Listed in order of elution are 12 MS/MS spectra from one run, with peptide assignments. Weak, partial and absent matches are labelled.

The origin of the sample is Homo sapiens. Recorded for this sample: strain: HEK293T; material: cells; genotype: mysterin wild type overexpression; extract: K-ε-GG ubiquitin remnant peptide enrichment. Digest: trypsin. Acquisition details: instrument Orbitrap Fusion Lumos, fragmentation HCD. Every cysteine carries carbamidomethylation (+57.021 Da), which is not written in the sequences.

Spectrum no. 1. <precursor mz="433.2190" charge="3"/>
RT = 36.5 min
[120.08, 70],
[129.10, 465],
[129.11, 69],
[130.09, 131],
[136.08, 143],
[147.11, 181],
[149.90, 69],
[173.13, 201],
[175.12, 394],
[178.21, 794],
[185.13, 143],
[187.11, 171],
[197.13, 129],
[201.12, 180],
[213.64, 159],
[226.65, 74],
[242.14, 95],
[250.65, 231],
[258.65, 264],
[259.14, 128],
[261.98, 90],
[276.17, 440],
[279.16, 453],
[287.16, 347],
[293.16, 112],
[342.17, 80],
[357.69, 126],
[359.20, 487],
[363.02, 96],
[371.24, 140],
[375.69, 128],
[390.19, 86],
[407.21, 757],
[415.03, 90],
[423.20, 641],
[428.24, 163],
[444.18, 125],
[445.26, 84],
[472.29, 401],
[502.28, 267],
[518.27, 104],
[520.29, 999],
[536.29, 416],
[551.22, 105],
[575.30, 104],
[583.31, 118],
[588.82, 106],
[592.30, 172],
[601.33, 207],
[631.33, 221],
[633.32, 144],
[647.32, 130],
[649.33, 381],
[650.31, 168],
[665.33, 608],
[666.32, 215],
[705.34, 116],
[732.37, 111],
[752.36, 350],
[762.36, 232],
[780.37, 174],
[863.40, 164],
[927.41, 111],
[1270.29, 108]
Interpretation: KK(gg)MMEIM(ox)TR 80% or K(gg)KMMEIM(ox)TR 10% or KK(gg)M(ox)MEIMTR 5%
Too few site-determining ions to place the modification firmly.
Fragment matches, assuming the first: 175.12: y1, 276.17: y2, 423.20: y3, 536.29: y4, 665.33: y5, 927.41: y7, 371.24: b2, 502.28: b3, 633.32: b4, 762.36: b5, 259.14: y2-NH3, 359.20: y3-CH4SO, 472.29: y4-CH4SO, 518.27: y4-H2O, 601.33: y5-CH4SO, 647.32: y5-H2O, 732.37: y6-CH4SO

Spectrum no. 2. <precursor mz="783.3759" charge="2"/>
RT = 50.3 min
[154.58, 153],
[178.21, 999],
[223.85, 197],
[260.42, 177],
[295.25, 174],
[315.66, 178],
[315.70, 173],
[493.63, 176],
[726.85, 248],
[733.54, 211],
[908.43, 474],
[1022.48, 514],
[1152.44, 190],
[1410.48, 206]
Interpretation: EATK(gg)NGDLEEAFK 60%
Fragment matches: 908.43: y8, 1022.48: y9

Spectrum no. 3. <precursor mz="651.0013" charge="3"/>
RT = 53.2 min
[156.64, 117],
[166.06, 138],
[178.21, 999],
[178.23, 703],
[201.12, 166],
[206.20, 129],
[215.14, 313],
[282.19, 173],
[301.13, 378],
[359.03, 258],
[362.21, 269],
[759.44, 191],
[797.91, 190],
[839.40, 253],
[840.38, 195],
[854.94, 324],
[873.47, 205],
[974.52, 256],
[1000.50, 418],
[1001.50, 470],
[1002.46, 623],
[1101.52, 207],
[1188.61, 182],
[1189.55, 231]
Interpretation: LESFNGSK(gg)TNALNVSQK 90%
Fragment matches: 362.21: y3, 759.44: y7, 873.47: y8, 974.52: y9, 854.94: y15²⁺, 215.14: a2

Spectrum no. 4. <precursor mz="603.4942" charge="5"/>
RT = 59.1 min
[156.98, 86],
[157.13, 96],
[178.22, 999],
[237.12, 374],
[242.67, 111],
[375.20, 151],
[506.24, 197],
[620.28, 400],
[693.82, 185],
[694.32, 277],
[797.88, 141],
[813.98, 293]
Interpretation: TYEEGLKHEANNPQLK(gg)EGLQNMEAR 40% or TYEEGLK(gg)HEANNPQLKEGLQNMEAR 20%
Too few site-determining ions to place the modification firmly.
Fragment matches, assuming the first: 375.20: y3, 506.24: y4, 620.28: y5, 693.82: b12²⁺, 237.12: a2, 694.32: b12²⁺+i

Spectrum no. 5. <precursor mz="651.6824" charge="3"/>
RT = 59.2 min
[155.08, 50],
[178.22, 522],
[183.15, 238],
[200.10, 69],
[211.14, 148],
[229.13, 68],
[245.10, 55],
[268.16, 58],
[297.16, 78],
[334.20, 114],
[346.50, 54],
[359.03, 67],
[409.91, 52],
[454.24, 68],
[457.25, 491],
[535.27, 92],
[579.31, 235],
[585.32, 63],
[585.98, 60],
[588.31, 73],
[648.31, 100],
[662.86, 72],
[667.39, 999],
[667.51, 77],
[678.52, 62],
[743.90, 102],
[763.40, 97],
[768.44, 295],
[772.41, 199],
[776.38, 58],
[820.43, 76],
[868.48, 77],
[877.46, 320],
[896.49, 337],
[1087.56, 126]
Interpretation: AGAPLGGSGFK(gg)GATPLPQGR 90%
Fragment matches: 457.25: y4, 229.13: y4²⁺, 667.39: y6, 334.20: y6²⁺, 768.44: y7, 896.49: y9, 743.90: y14²⁺, 772.41: y15²⁺, 877.46: y17²⁺, 585.32: y17³⁺, 200.10: b3, 297.16: b4, 662.86: y12-H2O²⁺, 763.40: y15-H2O²⁺, 820.43: y16-NH3²⁺, 183.15: internal-PL-CO, 211.14: internal-PL, 268.16: internal-PLG

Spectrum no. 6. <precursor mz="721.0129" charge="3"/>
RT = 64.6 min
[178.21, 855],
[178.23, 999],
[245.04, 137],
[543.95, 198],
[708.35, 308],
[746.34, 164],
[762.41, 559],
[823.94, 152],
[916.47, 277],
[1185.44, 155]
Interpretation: ATDSK(gg)EPPGELCPDVLYR 60%
Fragment matches: 762.41: y6, 708.35: y12²⁺, 746.34: b6

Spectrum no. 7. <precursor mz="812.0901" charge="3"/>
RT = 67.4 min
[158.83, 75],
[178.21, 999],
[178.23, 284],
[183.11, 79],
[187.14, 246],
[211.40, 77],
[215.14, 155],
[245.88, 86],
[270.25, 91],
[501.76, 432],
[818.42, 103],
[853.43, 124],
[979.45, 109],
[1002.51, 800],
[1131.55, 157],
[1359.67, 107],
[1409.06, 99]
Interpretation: LSGLNAFDIAEELVKTM(ox)DLPK(gg) 50% or LSGLNAFDIAEELVK(gg)TM(ox)DLPK 10%
Too few site-determining ions to place the modification firmly.
Fragment matches, assuming the first: 818.42: b8, 1002.51: b10, 1131.55: b11, 183.11: b2-H2O

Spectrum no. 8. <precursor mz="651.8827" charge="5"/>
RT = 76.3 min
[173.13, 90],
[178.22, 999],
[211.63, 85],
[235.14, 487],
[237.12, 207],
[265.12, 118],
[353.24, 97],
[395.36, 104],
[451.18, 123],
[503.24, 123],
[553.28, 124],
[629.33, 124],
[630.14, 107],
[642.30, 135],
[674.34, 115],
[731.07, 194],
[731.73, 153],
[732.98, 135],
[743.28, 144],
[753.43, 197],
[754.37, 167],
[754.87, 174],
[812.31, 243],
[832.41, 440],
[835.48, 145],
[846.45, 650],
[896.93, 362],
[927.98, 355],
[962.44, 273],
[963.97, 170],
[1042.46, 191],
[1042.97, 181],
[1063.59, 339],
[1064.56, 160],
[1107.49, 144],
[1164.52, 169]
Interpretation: TYADYESVNECMEGVCK(gg)MYEEHLKR 75% or TYADYESVNECMEGVCKMYEEHLK(gg)R 15%
Too few site-determining ions to place the modification firmly.
Fragment matches, assuming the first: 553.28: y8²⁺, 674.34: y9²⁺, 754.37: y10²⁺, 503.24: y10³⁺, 832.41: y12²⁺, 896.93: y13²⁺, 962.44: y14²⁺, 1042.46: y15²⁺, 265.12: b2, 451.18: b4, 743.28: b6, 812.31: b7-H2O, 237.12: a2, 754.87: y10²⁺+i

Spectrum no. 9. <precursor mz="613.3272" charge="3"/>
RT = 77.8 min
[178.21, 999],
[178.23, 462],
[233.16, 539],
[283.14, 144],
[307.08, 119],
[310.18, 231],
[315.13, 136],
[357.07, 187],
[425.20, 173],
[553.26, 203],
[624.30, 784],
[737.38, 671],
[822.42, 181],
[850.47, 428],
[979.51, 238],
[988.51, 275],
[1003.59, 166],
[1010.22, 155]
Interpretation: FIDK(gg)QLELLAQDYK 99%
Fragment matches: 310.18: y2, 425.20: y3, 553.26: y4, 624.30: y5, 737.38: y6, 850.47: y7, 979.51: y8, 988.51: b7, 233.16: a2, 315.13: internal-AQD

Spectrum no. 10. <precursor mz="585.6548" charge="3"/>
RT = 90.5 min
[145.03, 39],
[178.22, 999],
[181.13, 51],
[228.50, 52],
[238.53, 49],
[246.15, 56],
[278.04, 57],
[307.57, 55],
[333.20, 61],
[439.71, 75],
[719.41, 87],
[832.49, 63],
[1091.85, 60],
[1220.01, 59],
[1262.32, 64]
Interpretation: QYFIEK(gg)LTATIWK 90%
Fragment matches: 333.20: y2, 719.41: y6, 832.49: y7

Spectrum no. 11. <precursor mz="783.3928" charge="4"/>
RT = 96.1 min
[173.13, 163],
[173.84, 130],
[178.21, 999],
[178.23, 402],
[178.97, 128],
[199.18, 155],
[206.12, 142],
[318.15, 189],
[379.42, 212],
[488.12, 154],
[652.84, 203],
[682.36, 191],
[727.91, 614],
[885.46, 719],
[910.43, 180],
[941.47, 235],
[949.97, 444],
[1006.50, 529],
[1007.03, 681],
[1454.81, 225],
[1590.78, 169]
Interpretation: VGEYWWNAILEGEEPIDIDKINK(gg)ER 30% or VGEYWWNAILEGEEPIDIDK(gg)INKER 25%
Too few site-determining ions to place the modification firmly.
Fragment matches, assuming the first: 1454.81: y11, 727.91: y11²⁺, 885.46: y14²⁺, 949.97: y15²⁺, 1006.50: y16²⁺, 941.47: y15-NH3²⁺

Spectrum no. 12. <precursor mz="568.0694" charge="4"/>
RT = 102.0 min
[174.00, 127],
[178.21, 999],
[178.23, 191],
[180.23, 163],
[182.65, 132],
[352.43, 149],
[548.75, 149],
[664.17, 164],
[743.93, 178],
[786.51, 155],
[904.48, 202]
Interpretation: LADLK(gg)QLWGLLIEETEKR 55%
Fragment matches: 904.48: y7, 743.93: y12²⁺